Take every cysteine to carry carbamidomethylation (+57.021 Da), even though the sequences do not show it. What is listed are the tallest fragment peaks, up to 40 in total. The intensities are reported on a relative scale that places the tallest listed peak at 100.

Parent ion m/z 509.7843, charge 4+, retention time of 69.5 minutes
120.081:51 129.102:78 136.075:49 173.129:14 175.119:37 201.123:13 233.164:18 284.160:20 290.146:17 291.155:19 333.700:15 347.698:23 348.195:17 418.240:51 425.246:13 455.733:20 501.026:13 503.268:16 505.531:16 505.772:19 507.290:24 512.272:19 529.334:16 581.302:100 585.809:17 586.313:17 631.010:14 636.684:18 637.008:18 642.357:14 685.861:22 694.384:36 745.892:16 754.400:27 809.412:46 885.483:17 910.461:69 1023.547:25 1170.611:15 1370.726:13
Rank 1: KSTLVHSLFLTDLYKDR
Estimated probability: 0.99
Next best: none
Formula: C93H150N24O27
Share of listed intensity explained: 80%
Backbone bonds with an ion: 13 of 16
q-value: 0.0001
From protein: Septin-5 (SEPTIN5, Q99719)
Species: Homo sapiens
Peak identities:
m/z 120.08: immonium F
m/z 136.08: immonium Y
m/z 173.13: int(SL-CO)
m/z 175.12: y1
m/z 201.12: int(SL)
m/z 290.15: y2
m/z 291.16: y4^2
m/z 333.70: b6^2
m/z 347.70: y5^2
m/z 418.24: y3
m/z 425.25: b8-NH3^2
m/z 455.73: y7^2
m/z 503.27: y12^3
m/z 505.53: prec-NH3^4
m/z 507.29: b9^2
m/z 512.27: y8^2
m/z 529.33: b5
m/z 581.30: y4
m/z 585.81: y9^2
m/z 586.31: y9^2 13C
m/z 636.68: y16^3
m/z 642.36: y10^2
m/z 685.86: y11^2
m/z 694.38: y5
m/z 745.89: y12-NH3^2
m/z 754.40: y12^2
m/z 809.41: y6
m/z 910.46: y7
m/z 1023.55: y8
m/z 1170.61: y9
m/z 1370.73: y11

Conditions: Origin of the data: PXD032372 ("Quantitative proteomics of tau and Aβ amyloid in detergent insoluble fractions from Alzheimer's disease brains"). Taxon: Homo sapiens. Experimental condition: material: frontal cortex; clinical group: Alzheimer's disease. The peptides come from proteins digested with Lys-N. Setup: Orbitrap Eclipse, HCD.